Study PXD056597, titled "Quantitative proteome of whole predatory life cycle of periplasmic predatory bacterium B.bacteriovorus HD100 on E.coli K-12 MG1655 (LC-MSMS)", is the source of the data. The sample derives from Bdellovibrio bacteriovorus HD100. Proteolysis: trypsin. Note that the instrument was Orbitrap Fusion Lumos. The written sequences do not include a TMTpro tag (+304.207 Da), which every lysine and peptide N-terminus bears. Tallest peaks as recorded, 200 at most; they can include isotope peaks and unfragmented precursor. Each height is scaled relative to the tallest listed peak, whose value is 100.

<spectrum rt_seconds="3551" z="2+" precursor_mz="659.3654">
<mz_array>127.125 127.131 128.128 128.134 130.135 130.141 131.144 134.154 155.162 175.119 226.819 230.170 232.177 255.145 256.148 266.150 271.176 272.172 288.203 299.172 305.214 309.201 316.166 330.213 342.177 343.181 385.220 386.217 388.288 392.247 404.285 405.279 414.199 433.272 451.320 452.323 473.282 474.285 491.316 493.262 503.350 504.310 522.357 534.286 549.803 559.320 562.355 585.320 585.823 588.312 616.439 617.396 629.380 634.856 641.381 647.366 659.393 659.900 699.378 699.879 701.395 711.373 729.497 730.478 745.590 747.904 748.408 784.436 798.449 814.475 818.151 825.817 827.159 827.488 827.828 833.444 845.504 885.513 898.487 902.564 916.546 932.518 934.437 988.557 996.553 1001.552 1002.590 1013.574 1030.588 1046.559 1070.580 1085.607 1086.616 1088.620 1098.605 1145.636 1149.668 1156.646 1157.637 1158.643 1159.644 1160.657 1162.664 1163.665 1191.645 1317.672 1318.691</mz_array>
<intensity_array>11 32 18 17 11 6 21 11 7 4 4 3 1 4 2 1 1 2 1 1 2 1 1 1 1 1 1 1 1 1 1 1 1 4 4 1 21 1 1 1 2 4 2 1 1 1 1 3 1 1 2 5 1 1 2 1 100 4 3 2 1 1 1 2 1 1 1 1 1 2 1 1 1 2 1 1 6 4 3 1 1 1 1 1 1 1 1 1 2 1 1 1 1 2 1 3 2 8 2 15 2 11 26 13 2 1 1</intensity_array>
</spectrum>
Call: DNLWVNPR, probability 90%
Modifications: only the fixed ones
Elemental formula: C53[13C]7H93N15[15N]2O16
Calculated monoisotopic mass: 1316.7162 Da
Explained intensity: 32%
Bond coverage: 7 of 7
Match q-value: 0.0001
Protein match: Serine protease, subtilase family (Bd1432, Q6MN31)
Neutral mass: 1316.716 Da
Order taken from the database: none
Explained peaks: tag reporter at 127.125; tag reporter at 127.131; tag reporter at 128.128; tag reporter at 128.134; tag reporter at 130.135; tag reporter at 130.141; tag reporter at 131.144; tag reporter at 134.154; y(1) at 175.119; y(2)-NH3 at 255.145; y(2) at 272.172; intact tag at 305.214; y(3) at 386.217; a(1) at 392.247; b(2) at 534.286; b(3) at 647.366; y(6) at 784.436; b(4) at 833.444; y(7) at 898.487; b(5) at 932.518; b(6) at 1046.559
Probable second peptide in the scan: QALIDANLR, charge 2, m/z 659.39; its peaks: y(2) at 288.203; y(4) at 473.282; b(2) at 504.310; y(5) at 588.312; b(3) at 617.396; y(6) at 701.395; b(4) at 730.478; y(7) at 814.475; b(5) at 845.504; y(8) at 885.513; b(6) at 916.546; b(7) at 1030.588